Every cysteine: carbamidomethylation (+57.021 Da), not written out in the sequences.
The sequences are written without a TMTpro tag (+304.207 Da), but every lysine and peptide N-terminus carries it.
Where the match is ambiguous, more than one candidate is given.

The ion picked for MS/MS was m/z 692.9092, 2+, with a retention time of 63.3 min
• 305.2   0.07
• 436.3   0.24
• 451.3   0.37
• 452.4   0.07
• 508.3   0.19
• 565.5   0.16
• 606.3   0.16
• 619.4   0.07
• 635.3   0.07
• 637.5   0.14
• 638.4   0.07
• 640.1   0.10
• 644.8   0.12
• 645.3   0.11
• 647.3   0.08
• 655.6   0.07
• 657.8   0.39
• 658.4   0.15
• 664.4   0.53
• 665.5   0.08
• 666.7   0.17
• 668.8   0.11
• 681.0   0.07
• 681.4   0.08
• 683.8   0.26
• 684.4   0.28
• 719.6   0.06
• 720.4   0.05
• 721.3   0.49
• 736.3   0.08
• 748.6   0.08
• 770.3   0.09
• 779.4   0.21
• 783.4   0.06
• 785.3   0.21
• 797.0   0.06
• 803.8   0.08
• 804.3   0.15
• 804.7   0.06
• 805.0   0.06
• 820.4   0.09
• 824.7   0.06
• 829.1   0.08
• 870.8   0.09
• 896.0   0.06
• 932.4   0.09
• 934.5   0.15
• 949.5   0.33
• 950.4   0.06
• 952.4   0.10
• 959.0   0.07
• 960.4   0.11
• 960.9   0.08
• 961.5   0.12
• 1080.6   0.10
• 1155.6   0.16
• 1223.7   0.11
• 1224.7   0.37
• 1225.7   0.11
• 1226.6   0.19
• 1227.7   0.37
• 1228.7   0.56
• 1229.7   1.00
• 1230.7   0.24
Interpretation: MGIDVNK
Reliability: 99%
Modifications: only the fixed ones
Elemental formula: C48[13C]14H107N11[15N]4O17S
Intensity explained: 30%
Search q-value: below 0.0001
From protein: DUF2510 domain-containing protein (KY5_7023c, A0A291QK07)
Location: 296-302
Neutral mass: 1383.804 Da
Fragment ions: 436.3 -> b1+, 451.3 -> y1+, 452.4 -> y1+ 13C, 565.5 -> y2+, 606.3 -> b3+, 664.4 -> y3+, 665.5 -> y3+ 13C, 683.8 -> prec-H2O++, 721.3 -> b4+, 779.4 -> y4+, 820.4 -> b5+, 934.5 -> b6+, 949.5 -> y6+, 950.4 -> y6+ 13C

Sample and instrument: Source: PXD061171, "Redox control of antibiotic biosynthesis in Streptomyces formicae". Sample species: Streptomyces formicae. The sample: material: whole-cell biomass; medium: SFM agar; time: 5 days growth. Proteins were proteolysed with trypsin. Spectra from Orbitrap Eclipse, fragmentation method CID. MS2 resolution: low (0.5 m/z tolerance).